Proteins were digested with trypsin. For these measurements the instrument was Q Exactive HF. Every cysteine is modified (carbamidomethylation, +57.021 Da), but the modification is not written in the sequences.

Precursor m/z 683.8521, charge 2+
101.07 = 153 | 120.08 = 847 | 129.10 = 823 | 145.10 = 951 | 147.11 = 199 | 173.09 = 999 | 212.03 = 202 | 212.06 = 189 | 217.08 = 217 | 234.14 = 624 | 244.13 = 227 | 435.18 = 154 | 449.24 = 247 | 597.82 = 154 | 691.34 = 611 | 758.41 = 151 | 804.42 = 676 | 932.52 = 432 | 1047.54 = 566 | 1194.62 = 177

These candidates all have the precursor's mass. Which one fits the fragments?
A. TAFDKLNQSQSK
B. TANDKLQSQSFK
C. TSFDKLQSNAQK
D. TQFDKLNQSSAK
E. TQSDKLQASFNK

Answer: A (TAFDKLNQSQSK).

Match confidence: 99%
Marked peaks:
imm(Q): 101.07
imm(F): 120.08
y1-H2O: 129.10
a2: 145.10
y1: 147.11
b2: 173.09
y2: 234.14
internal DK: 244.13
b4: 435.18
y4: 449.24
y10++: 597.82
y6: 691.34
y7: 804.42
y8: 932.52
y9: 1047.54
y10: 1194.62